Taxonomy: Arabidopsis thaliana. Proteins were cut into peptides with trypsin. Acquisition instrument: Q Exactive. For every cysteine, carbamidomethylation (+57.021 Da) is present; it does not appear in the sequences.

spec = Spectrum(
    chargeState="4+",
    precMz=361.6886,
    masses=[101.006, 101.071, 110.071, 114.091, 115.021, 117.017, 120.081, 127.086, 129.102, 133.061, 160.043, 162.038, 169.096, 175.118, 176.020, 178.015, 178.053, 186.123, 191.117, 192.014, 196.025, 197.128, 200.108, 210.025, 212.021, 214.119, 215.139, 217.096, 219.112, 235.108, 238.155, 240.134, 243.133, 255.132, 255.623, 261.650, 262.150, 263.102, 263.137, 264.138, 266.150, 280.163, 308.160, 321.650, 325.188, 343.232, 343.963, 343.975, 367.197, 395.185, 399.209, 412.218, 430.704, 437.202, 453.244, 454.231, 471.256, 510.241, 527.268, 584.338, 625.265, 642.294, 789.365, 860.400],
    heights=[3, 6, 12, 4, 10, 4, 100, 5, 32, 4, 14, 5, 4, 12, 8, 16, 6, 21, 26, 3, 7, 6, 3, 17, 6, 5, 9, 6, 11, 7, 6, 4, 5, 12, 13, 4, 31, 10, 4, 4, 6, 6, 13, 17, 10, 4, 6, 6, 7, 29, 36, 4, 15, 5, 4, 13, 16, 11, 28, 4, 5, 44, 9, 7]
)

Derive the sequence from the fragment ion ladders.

The neutral mass calculated from the precursor m/z 361.6886 and charge 4+ is 1442.725 Da.

y ladder (C-terminus first), start = water + proton (19.018):
y1 175.118: +156.100 = R
y2 262.150: +87.032 = S
y3 399.209: +137.059 = H
y4 527.268: +128.059 = Q
y5 642.294: +115.026 = D
y6 789.365: +147.071 = F
y7 860.400: +71.035 = A
Going from the last y ion to the whole peptide (MH+): 583.33 = an unresolved gap

b series, reading in from the N-terminus, initial value a proton (1.007):
b2 214.119: +213.112 = a gap, perhaps G + R, or N + V
b4 471.256: +257.137 = a gap, perhaps E + K, or R + T
b5 584.338: +113.082 = L/I

Partial sequence: {213.112}{257.137}LAFDQHSR. L stands for leucine or isoleucine, which have the same mass.

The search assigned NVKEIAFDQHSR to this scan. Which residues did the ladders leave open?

Gap 213.112 -> NV (213.111)
Gap 257.137 -> KE (257.138)
The peptide's calculated mass is 1442.727 Da.

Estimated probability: 99%
Identified fragments:
175.118	y1
262.150	y2
399.209	y3
200.108	y3 2+
527.268	y4
264.138	y4 2+
642.294	y5
321.650	y5 2+
789.365	y6
395.185	y6 2+
860.400	y7
430.704	y7 2+
214.119	b2
471.256	b4
584.338	b5
510.241	y4-NH3
255.132	y4-H2O 2+
255.623	y4-NH3 2+
625.265	y5-NH3
325.188	b3-NH3
453.244	b4-H2O
454.231	b4-NH3
186.123	a2
191.117	internal-AF-CO
215.139	internal-EI-CO
219.112	internal-AF
235.108	internal-FD-CO
243.133	internal-EI
263.102	internal-FD
101.071	Imm-Q
110.071	Imm-H
120.081	Imm-F